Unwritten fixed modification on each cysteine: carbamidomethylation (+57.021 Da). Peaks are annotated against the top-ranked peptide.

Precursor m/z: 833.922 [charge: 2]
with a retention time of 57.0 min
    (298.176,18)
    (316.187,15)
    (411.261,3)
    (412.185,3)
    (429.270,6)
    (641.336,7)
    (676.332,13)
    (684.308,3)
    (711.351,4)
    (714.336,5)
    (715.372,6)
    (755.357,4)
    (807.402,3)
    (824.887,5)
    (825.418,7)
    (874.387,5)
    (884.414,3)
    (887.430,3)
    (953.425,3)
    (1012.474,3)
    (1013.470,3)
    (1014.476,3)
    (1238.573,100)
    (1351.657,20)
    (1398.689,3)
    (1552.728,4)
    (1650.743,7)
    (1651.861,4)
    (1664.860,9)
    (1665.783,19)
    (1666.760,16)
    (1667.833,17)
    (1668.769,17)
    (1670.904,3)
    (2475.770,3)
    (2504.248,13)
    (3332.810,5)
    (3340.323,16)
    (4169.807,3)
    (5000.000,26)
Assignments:
b3-H2O 298.176
b3 316.187
b4-H2O 411.261
b4 429.270
y5 641.336
y11++ 676.332
y7 884.414
y8 1012.474
y8 iso1 1013.470
y8 iso2 1014.476
y10 1238.573
y11 1351.657
Shortlist:
* TTILPEQQDYLMSK | 90%
PTMs: none
Formula: C73H119N17O25S
Calculated mass: 1665.8284 Da
Bond coverage: 5 of 13
Neutral mass: 1665.829 Da
Order taken from the database: T1-I3, P5-E6, Q8-D9, Y10-K14

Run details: The biological source of the sample is Adineta vaga. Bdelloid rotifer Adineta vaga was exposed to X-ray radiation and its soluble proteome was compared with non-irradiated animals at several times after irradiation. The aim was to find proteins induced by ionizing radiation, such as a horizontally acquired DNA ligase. Digestion: trypsin. The instrument in this experiment was timsTOF Pro.